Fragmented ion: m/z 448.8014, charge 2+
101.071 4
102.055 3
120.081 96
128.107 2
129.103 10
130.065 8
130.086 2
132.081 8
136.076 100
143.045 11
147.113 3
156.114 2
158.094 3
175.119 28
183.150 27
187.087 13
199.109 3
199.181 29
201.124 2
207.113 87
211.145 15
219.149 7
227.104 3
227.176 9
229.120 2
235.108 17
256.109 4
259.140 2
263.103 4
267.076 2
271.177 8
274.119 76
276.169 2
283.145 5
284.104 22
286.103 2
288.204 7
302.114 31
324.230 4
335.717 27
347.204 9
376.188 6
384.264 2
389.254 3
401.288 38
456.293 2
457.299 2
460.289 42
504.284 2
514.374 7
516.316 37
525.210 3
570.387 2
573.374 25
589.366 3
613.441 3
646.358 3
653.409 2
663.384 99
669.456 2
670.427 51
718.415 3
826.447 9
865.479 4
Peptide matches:
#1 LLPLLATR [0.99]
Molecular formula: C42H77N11O10
Error: +3.1 ppm
Share of listed intensity explained: 22%
Organism: Bombyx mori
Measured neutral mass: 895.588 Da
Fragment assignments:
101.071 4 unknown
102.055 3 unknown
120.081 96 unknown
128.107 2 unknown
129.103 10 unknown
130.065 8 unknown
130.086 2 unknown
132.081 8 unknown
136.076 100 unknown
143.045 11 unknown
147.113 3 unknown
156.114 2 unknown
158.094 3 y1-NH3
175.119 28 y1
183.150 27 unknown
187.087 13 unknown
199.109 3 unknown
199.181 29 a2
201.124 2 unknown
207.113 87 unknown
211.145 15 unknown
219.149 7 unknown
227.104 3 unknown
227.176 9 b2
229.120 2 unknown
235.108 17 unknown
256.109 4 unknown
259.140 2 y2-NH3
263.103 4 unknown
267.076 2 unknown
271.177 8 unknown
274.119 76 unknown
276.169 2 y2
283.145 5 unknown
284.104 22 unknown
286.103 2 unknown
288.204 7 unknown
302.114 31 unknown
324.230 4 b3
335.717 27 y6^2+
347.204 9 y3
376.188 6 unknown
384.264 2 unknown
389.254 3 unknown
401.288 38 unknown
456.293 2 unknown
457.299 2 unknown
460.289 42 y4
504.284 2 unknown
514.374 7 unknown
516.316 37 unknown
525.210 3 unknown
570.387 2 unknown
573.374 25 y5
589.366 3 unknown
613.441 3 unknown
646.358 3 unknown
653.409 2 unknown
663.384 99 unknown
669.456 2 unknown
670.427 51 y6
718.415 3 unknown
826.447 9 unknown
865.479 4 unknown
Probably mixed in: AYFDILR (2+, m/z 449.25): b2 235.108, y2 288.204, y3 401.288, y4 516.316, y5 663.384, y6 826.447

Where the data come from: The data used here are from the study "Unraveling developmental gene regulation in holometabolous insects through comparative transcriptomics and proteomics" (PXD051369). The material is from Bombyx mori. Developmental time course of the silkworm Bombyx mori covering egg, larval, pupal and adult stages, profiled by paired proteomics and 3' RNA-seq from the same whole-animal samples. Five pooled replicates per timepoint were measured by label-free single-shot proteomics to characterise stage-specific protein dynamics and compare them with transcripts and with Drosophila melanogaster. Experimental condition: material: whole animal; time: pupa, day 3 post-pupation; stage: pupa. The protein sample was treated with trypsin for digestion. Recorded with HCD fragmentation (instrument: Orbitrap Exploris 480).